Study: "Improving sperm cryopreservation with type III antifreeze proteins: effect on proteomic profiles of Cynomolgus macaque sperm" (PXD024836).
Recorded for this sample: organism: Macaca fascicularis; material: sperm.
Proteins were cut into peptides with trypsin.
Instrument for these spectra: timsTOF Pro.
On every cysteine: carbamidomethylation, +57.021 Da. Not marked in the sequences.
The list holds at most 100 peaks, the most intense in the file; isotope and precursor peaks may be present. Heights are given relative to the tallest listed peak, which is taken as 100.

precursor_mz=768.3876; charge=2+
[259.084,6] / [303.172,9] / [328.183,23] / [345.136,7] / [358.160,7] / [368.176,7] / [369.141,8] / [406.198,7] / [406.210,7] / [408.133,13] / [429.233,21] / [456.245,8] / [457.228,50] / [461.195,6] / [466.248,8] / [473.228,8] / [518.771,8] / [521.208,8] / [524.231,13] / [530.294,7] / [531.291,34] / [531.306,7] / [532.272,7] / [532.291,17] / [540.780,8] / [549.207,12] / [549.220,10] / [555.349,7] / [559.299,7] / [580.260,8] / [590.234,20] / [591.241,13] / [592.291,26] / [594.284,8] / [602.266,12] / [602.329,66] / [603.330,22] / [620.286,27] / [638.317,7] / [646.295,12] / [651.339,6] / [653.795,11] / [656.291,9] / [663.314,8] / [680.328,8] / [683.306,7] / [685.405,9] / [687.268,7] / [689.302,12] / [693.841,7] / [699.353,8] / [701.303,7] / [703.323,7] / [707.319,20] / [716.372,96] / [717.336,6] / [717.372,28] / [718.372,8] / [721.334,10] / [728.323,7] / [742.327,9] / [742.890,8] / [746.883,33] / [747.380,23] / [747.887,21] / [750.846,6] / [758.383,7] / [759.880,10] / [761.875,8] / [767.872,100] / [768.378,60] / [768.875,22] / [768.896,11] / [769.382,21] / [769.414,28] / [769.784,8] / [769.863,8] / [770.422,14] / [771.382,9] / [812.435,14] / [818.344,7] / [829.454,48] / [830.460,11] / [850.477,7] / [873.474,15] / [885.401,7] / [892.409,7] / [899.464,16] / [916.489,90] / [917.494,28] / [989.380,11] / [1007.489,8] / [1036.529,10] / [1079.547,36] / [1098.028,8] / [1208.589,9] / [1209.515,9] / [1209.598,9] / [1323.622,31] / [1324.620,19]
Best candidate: LVDEYSLNAGK[Carbamyl]QR (0.90)
PTMs: carbamylation on K11; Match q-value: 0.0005; Residues whose order the peaks leave open: L1-V2, G10-K11, Q12-R13
Explained peaks: 303.17 y2, 531.29 y4, 602.33 y5, 716.37 y6, 829.45 y7, 916.49 y8, 1079.55 y9, 1208.59 y10, 1323.62 y11, 328.18 b3, 457.23 b4, 620.29 b5, 707.32 b6, 699.35 y6-NH3, 812.44 y7-NH3, 899.46 y8-NH3, 653.80 y11-NH3++, 703.32 y12-NH3++, 602.27 b5-H2O, 689.30 b6-H2O, 429.23 a4, 592.29 a5, 759.88 prec-NH3++, 408.13 DEY internal, 532.29 y4 13C, 603.33 y5 13C, 717.37 y6 13C, 718.37 y6 13C2, 830.46 y7 13C, 917.49 y8 13C, 1209.60 y10 13C, 1324.62 y11 13C